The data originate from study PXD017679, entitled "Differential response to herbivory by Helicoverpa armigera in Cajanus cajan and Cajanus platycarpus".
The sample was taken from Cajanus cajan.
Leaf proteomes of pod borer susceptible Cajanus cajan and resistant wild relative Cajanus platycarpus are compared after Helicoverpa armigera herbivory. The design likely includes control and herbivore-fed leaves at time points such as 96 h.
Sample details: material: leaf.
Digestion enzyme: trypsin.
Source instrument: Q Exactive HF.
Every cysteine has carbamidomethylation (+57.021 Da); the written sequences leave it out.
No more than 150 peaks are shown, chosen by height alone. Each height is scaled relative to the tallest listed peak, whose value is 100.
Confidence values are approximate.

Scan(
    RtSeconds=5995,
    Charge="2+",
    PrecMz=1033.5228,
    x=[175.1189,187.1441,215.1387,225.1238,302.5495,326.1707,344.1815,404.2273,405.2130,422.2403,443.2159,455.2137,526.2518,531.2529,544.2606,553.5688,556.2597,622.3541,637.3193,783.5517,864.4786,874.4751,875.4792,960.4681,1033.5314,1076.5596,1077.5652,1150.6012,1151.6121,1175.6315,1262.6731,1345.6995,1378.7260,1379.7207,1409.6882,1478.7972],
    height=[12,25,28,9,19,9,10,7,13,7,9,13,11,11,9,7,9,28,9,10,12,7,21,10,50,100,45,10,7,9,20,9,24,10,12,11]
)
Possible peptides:
#1 TLEEALM[Oxidation]SVPDLETVQFK (confidence 0.99)
Monoisotopic mass: 2065.0289 Da | Precursor error: +1.0 ppm | Bond coverage: 10 of 17 | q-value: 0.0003 | Source protein: Heme-binding-like protein At3g10130, chloroplastic (KK1_010371, A0A151TVP2) | Residues: 95-112 | Species: Cajanus cajan
Peak labels:
| m/z | ion |
|---|---|
| 187.1441 | a2+ |
| 215.1387 | b2+ |
| 326.1707 | b3-H2O+ |
| 344.1815 | b3+ |
| 404.2273 | y3-H2O+ |
| 405.2130 | y3-NH3+ |
| 422.2403 | y3+ |
| 443.2159 | int(LEEA) |
| 455.2137 | b4-H2O+ |
| 526.2518 | b5-H2O+ |
| 544.2606 | b5+ |
| 556.2597 | int(PDLET) |
| 622.3541 | y5+ |
| 864.4786 | y7+ |
| 1076.5596 | y9+ |
| 1077.5652 | y9+ isotope |
| 1175.6315 | y10+ |
| 1262.6731 | y11+ |
| 1345.6995 | y12-CH4SO+ |
| 1409.6882 | y12+ |